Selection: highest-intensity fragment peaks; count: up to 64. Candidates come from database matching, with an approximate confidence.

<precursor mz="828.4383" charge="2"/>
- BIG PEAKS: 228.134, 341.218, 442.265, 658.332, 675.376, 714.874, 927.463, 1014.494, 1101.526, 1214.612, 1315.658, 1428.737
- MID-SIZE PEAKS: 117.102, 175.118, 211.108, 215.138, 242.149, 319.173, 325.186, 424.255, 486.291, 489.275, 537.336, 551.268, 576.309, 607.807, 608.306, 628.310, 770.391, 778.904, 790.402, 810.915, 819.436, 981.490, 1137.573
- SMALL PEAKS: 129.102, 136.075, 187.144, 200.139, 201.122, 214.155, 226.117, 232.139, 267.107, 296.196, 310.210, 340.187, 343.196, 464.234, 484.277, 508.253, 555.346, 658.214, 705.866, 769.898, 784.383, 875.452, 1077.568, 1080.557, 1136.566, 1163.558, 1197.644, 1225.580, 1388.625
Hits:
#1 VQITLSSHDVSGLSGR - 0.99
Calculated mass: 1654.8638 Da | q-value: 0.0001 | Source protein: 4a-hydroxytetrahydrobiopterin dehydratase (PSYICH_LOCUS11305, A0A9P0D1Y1) | Protein positions: 129-144 | Taxon: Psylliodes chrysocephalus | Neutral mass: 1654.862 Da | Residues whose order the peaks leave open: G12-L13
Matched peaks: y1 at 175.118, int(IT-CO) at 187.144, a2 at 200.139, int(LS) at 201.122, b2-NH3 at 211.108, int(QI-CO) at 214.155, int(IT) at 215.138, b2 at 228.134, y2 at 232.139, int(QI) at 242.149, y3 at 319.173, int(QIT-H2O) at 325.186, b3 at 341.218, int(QIT) at 343.196, b4-H2O at 424.255, b4 at 442.265, y9^2+ at 464.234, y5 at 489.275, b5-H2O at 537.336, y11^2+ at 551.268, b5 at 555.346, y6 at 576.309, y12^2+ at 607.807, y12^2+ 13C at 608.306, y13^2+ at 658.332, y7 at 675.376, y14-H2O^2+ at 705.866, y14^2+ at 714.874, y15-H2O^2+ at 769.898, y15-NH3^2+ at 770.391, y15^2+ at 778.904, y8 at 790.402, p-H2O^2+ at 819.436, y9 at 927.463, b9 at 981.490, y10 at 1014.494, b10 at 1080.557, y11 at 1101.526, y12 at 1214.612, y13 at 1315.658, y14 at 1428.737

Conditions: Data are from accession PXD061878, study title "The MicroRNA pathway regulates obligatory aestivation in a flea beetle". The analysed material came from Psylliodes chrysocephalus. Protease for the digest: trypsin. Fragment spectra were generated by HCD and measured on Q Exactive.